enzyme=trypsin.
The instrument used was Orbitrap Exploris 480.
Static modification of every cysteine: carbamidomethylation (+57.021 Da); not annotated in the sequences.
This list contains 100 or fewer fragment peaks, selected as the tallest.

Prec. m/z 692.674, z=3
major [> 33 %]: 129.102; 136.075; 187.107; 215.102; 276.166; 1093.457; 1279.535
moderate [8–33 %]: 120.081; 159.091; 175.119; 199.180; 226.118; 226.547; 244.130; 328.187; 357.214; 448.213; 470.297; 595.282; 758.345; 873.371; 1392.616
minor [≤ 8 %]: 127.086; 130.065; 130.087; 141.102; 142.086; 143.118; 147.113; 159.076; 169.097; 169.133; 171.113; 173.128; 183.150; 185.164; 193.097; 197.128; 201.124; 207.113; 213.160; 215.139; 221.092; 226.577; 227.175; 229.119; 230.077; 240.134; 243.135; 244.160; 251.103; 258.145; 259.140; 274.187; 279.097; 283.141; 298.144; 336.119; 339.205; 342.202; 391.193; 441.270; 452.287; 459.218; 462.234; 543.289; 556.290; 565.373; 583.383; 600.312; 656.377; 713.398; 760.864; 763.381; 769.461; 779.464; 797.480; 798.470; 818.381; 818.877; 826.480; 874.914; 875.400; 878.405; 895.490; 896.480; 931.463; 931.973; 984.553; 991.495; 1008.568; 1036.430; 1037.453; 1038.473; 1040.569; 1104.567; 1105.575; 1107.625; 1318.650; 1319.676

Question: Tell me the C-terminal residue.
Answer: Arginine (R).

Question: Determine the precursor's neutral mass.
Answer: From (m/z − 1.00728) × 3 we get 2075.000 Da.

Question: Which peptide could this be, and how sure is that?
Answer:
1. DVLLDKLWGYDYFGDTR	very strong, 99%

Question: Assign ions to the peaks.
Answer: a2 187.107, y2 276.166, immonium Y 136.075, b2 215.102, y9 1093.457, y10 1279.535, immonium F 120.081, y6 758.345, y5 595.282, y7 873.371, y4 448.213, b3 328.187, y11 1392.616, int DK 244.130, immonium W 159.091, int LL-CO 199.180, int LDK 357.214, y1 175.119, int LLDK 470.297, y8 1036.430, b7 797.480, int LL 227.175, int YD-CO 251.103, int LLD 342.202, int VL-CO 185.164, b9 1040.569, int GY-CO 193.097, int VL 213.160, int YD 279.097, y12^2 760.864, int LD-CO 201.124, y13^2+i 818.877, int GY 221.092, int GYD 336.119, int DKLW 543.289, int LD 229.119, y13^2 818.381, b5 556.290, b4 441.270, y3 391.193, b7-H2O 779.464, b11 1318.650, y2-NH3 259.140, y15^2 931.463, y5^2 298.144, y14^2 874.914

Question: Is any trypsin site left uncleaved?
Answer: It contains 1, located after K6.

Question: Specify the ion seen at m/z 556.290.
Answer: m/z 556.290 is due to b5, that is, the first 5 residues (DVLLD), charge 1+.

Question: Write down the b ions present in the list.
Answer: b2, b3, b4, b5, b7, b9 and b11.

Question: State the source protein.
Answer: Response regulator with CheY-like receiver domain and winged-helix DNA-binding domain (Ferpe_0080, H9U9P9), residues 183 to 199.